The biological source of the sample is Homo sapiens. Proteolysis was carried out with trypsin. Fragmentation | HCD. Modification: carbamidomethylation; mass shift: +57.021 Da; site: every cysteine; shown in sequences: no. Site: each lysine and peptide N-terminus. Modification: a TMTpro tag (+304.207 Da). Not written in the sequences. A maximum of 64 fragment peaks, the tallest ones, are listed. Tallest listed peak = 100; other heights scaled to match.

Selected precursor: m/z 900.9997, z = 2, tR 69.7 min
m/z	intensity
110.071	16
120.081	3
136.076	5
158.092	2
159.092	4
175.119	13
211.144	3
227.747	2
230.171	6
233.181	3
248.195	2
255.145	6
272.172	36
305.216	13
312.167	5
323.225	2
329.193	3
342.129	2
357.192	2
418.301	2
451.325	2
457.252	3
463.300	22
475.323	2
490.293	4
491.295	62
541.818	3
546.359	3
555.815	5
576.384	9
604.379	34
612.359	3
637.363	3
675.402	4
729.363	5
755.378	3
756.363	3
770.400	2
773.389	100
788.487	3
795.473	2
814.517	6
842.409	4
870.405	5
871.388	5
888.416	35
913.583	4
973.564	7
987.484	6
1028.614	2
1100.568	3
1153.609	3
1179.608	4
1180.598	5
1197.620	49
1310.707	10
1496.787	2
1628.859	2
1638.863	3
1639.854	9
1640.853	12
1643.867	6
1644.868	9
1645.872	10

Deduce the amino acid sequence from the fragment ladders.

The precursor's neutral mass is 1799.985 Da, given m/z 900.9997 and charge 2+.

y series (read from the C-terminus; start 19.018, water plus a proton):
y1 175.119: +156.101 = R
y2 272.172: +97.053 = P
y3 329.193: +57.021 = G
y4 457.252: +128.059 = Q
y? 773.389: +316.137 = a gap that fits C(+57.02) + R (order open)
y? 888.416: +115.027 = possibly D
y? 987.484: +99.068 = V
y? 1100.568: +113.084 = L/I
y? 1197.620: +97.052 = P
y? 1310.707: +113.087 = L/I
Going from the last y ion to the whole peptide (MH+): 490.29 = W with the terminal +304.21

With a proton (1.007) as the starting point, the b ladder from the N-terminus reads:
b1 491.295: +490.288 = W with the terminal +304.21
b2 604.379: +113.084 = L/I
b4 814.517: +210.138 = a gap that fits L/I + P (order open)
b5 913.583: +99.066 = V
b6 1028.614: +115.031 = possibly D

These steps get as far as WLPLV<115.031><316.137>QGPR, leaving the gaps open. Mass does not tell L from I, so L stands for either.

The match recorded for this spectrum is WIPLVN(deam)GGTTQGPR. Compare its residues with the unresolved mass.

N(deam) weighs 115.027, for the gap of 115.031.
GGTT weighs 316.138, for the gap of 316.137.
Calculated mass 1799.985 Da; observed 1799.985 Da.

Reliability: 99%
Fragment assignments:
| m/z | ion |
|---|---|
| 175.119 | y1 +R |
| 272.172 | y2 +P |
| 329.193 | y3 +G |
| 457.252 | y4 +Q |
| 773.389 | y8 |
| 888.416 | y9 +N(deam) |
| 987.484 | y10 +V |
| 1100.568 | y11 +L |
| 1197.620 | y12 +P |
| 1310.707 | y13 +I |
| 491.295 | b1 +W |
| 604.379 | b2 +I |
| 814.517 | b4 +PL |
| 913.583 | b5 +V |
| 1028.614 | b6 +N(deam) |
| 158.092 | y1-NH3 |
| 255.145 | y2-NH3 |
| 312.167 | y3-NH3 |
| 755.378 | y8-H2O |
| 756.363 | y8-NH3 |
| 870.405 | y9-H2O |
| 871.388 | y9-NH3 |
| 1179.608 | y12-H2O |
| 1180.598 | y12-NH3 |
| 463.300 | a1 |
| 576.384 | a2 |
| 211.144 | int(IP) |
| 159.092 | imm W |
| 305.216 | intact tag |